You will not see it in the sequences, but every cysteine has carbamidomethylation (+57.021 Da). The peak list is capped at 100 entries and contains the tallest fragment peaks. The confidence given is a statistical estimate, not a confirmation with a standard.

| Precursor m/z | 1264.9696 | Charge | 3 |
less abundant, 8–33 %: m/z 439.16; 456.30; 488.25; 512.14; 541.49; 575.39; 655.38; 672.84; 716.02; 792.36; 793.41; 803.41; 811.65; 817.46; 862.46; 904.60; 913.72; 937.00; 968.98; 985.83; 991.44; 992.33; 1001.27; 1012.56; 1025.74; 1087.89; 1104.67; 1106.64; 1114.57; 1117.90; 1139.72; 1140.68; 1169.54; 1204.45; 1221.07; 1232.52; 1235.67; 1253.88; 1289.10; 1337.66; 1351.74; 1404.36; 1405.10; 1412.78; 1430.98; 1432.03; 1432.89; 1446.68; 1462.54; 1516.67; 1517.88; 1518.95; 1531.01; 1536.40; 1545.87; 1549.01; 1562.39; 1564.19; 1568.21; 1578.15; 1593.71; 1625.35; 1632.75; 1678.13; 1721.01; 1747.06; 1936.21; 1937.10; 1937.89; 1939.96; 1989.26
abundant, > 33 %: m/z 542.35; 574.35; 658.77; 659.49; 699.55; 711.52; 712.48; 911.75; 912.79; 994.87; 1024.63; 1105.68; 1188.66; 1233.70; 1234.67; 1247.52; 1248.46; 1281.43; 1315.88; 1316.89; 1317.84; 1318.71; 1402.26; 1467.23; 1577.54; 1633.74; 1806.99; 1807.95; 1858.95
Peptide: KLAEVTGYEIEPADDLIESSSDN[Deamidated]GAYITVHSAIKR [likely, 80%] or KLAEVTGYEIEPADDLIESSSDNGAYITVHSAIKR[Deamidated] [long shot, 5%]
These differ only in where the modification sits.
Protein's organism: Cutibacterium granulosum
Fragment ions, taking the likeliest candidate: 574.35 [y5] | 711.52 [y6] | 911.75 [y8] | 1024.63 [y9] | 1315.88 [y12] | 1430.98 [y13] | 1545.87 [y14] | 1806.99 [y17] | 1232.52 [y23^2+] | 541.49 [b5] | 699.55 [b7] | 862.46 [b8] | 991.44 [b9] | 1104.67 [b10] | 1233.70 [b11] | 575.39 [y5 isotope] | 712.48 [y6 isotope] | 912.79 [y8 isotope] | 1025.74 [y9 isotope] | 1432.03 [y13 isotope]

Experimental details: Sample species: Cutibacterium granulosum DSM 20700. Proteins were digested with trypsin. Measured on Orbitrap Fusion Lumos (CID). Fragment tolerance: 0.5 m/z.